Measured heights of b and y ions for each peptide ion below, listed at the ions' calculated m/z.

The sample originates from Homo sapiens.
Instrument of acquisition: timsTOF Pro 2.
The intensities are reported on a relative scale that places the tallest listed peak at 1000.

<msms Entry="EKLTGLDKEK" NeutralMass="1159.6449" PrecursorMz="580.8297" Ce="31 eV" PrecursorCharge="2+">
<mz_array>258.145 371.229 404.250 472.277 519.277 529.298 632.361 642.382 689.383 757.409 790.430 885.504 903.515 1014.547 1031.609</mz_array>
<intensity_array>207 1000 227 434 222 365 187 153 340 542 625 202 921 325 291</intensity_array>
<assignment>"b2" "b3" "y3" "b4" "y4" "b5" "y5" "b6" "y6" "b7" "y7" "b8" "y8" "b9" "y9"</assignment>
</msms>

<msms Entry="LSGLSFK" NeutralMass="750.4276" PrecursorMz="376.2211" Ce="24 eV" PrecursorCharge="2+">
<mz_array>201.123 258.145 294.181 381.213 494.297 551.319 638.351</mz_array>
<intensity_array>109 131 101 186 120 268 1000</intensity_array>
<assignment>"b2" "b3" "y2" "y3" "y4" "y5" "y6"</assignment>
</msms>

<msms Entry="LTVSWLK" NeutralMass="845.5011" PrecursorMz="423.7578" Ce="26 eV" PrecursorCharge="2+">
<mz_array>260.197 446.276 533.308 632.377 733.424</mz_array>
<intensity_array>392 366 340 1000 464</intensity_array>
<assignment>"y2" "y3" "y4" "y5" "y6"</assignment>
</msms>

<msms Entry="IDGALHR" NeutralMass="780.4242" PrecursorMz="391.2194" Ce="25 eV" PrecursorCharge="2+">
<mz_array>229.118 286.140 312.178 357.177 425.262 470.261 496.299 553.320 607.320 668.347</mz_array>
<intensity_array>55 46 153 23 116 45 75 274 58 1000</intensity_array>
<assignment>"b2" "b3" "y2" "b4" "y3" "b5" "y4" "y5" "b6" "y6"</assignment>
</msms>

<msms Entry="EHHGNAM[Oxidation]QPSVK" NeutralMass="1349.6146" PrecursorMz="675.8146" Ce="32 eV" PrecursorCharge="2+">
<mz_array>267.109 404.168 461.189 558.325 793.305 921.363 947.461 1084.520</mz_array>
<intensity_array>1000 910 680 539 513 577 346 859</intensity_array>
<assignment>"b2" "b3" "b4" "y5" "b7" "b8" "y9" "y10"</assignment>
</msms>

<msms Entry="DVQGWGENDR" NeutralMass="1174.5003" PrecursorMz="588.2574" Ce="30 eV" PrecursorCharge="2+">
<mz_array>215.103 343.161 400.183 404.189 533.231 586.262 590.253 776.332 833.354 961.412</mz_array>
<intensity_array>565 215 502 262 278 251 963 351 1000 319</intensity_array>
<assignment>"b2" "b3" "b4" "y3" "y4" "b5" "y5" "y6" "y7" "y8"</assignment>
</msms>

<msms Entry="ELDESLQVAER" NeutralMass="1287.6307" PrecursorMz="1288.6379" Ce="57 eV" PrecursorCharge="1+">
<mz_array>802.442 815.378 931.484 985.484 1159.595</mz_array>
<intensity_array>774 516 1000 903 709</intensity_array>
<assignment>"y7" "b7" "y8" "b9" "y10"</assignment>
</msms>

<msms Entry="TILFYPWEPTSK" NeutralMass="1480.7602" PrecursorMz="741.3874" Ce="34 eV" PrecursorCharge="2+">
<mz_array>328.223 432.245 475.292 561.288 638.355 735.408 747.367 844.420 921.487 1007.483 1154.552 1267.636</mz_array>
<intensity_array>530 356 674 76 159 379 311 1000 348 470 205 508</intensity_array>
<assignment>"b3" "y4" "b4" "y5" "b5" "b6" "y6" "y7" "b7" "y8" "y9" "y10"</assignment>
</msms>

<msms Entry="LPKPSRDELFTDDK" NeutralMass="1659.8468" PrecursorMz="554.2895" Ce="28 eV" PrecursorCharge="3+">
<mz_array>262.140 339.239 625.283 642.851 661.815 700.364 725.862 738.367 757.878 774.389 867.409 1322.622</mz_array>
<intensity_array>189 793 234 504 955 1000 414 216 432 478 469 504</intensity_array>
<assignment>"y2" "b3" "y5" "b11++" "y11++" "b12++" "y12++" "y6" "b13++" "y13++" "y7" "y11"</assignment>
</msms>

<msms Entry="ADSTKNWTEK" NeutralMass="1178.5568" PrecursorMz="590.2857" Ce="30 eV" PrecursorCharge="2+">
<mz_array>274.103 276.155 375.151 503.246 563.282 617.289 677.325 803.368 805.420 904.416 906.468 993.500</mz_array>
<intensity_array>216 1000 440 491 172 474 354 396 388 216 328 207</intensity_array>
<assignment>"b3" "y2" "b4" "b5" "y4" "b6" "y5" "b7" "y6" "b8" "y7" "y8"</assignment>
</msms>

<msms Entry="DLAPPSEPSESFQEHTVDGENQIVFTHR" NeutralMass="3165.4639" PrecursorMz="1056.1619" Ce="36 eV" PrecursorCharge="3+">
<mz_array>300.155 413.226 560.294 600.810 659.362 710.336 758.381 807.388 1023.463 1072.511 1200.612 1229.075 1293.596 1385.622 1385.639 1414.707 1434.165</mz_array>
<intensity_array>417 703 439 967 385 615 549 308 824 264 561 583 1000 428 593 406 824</intensity_array>
<assignment>"b3" "y3" "y4" "y10++" "y5" "b7" "y13++" "b8" "b10" "y18++" "y10" "y21++" "y22++" "b13" "y24++" "y12" "y25++"</assignment>
</msms>

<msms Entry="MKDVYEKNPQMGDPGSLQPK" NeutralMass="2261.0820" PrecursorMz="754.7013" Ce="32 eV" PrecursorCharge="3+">
<mz_array>244.166 260.143 363.711 372.224 375.170 474.238 504.745 617.300 627.811 629.362 637.301 682.820 726.414 748.880 766.344 768.845 813.401 845.882 889.398 894.439 894.933 898.463 944.467 945.940 1001.981 1008.482 1009.969 1029.503 1066.028 1105.535 1157.562 1233.593 1254.615 1368.658</mz_array>
<intensity_array>817 661 583 487 591 739 678 765 365 609 496 1000 661 417 705 600 809 469 452 365 443 443 565 426 722 339 783 87 391 452 87 244 200 96</intensity_array>
<assignment>"y2" "b2" "y7++" "y3" "b3" "b4" "b8++" "b10++" "y12++" "y6" "b5" "b11++" "y7" "y14++" "b6" "b13++" "y15++" "b15++" "b16++" "b7" "y16++" "y9" "y17++" "b17++" "y18++" "b8" "b18++" "y10" "y19++" "b9" "y11" "b10" "y12" "y13"</assignment>
</msms>